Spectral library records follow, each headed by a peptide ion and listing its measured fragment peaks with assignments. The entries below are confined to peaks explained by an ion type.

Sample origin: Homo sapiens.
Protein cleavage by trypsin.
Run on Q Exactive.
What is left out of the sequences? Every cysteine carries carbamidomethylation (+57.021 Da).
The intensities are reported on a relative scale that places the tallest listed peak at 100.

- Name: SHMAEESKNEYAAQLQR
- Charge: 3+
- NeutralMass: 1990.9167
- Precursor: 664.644
#1 225.097,100 b2
#2 686.390,51 y6
#3 849.454,42 y7
#4 615.355,38 y5
#5 356.137,34 b3
#6 1092.538,29 y9
#7 884.417,24 y15²⁺
#8 978.496,21 y8
#9 818.895,15 y14²⁺
#10 175.118,14 y1
#11 544.321,13 y4
#12 197.103,13 a2
#13 685.256,11 b6
#14 416.262,11 y3
#15 875.909,10 y15-NH3²⁺
#16 427.174,9 b4
#17 216.133,8 internal-SK
#18 556.213,8 b5
#19 772.296,7 b7
#20 303.177,6 y2
#21 783.380,6 y13²⁺
#22 572.740,6 b10²⁺ M+1
#23 216.097,6 internal-NE-CO
#24 610.820,6 y10²⁺
#25 658.974,5 precursor-NH3³⁺
#26 572.241,5 b10²⁺
#27 754.276,5 b7-H2O
#28 654.337,5 y11²⁺
#29 527.296,5 y4-NH3
#30 810.386,5 y14-NH3²⁺
#31 244.091,5 internal-NE
#32 207.086,4 b2-H2O
#33 407.154,4 internal-NEY
#34 900.381,4 b8
#35 286.150,4 y2-NH3
Posterior probability: 0.99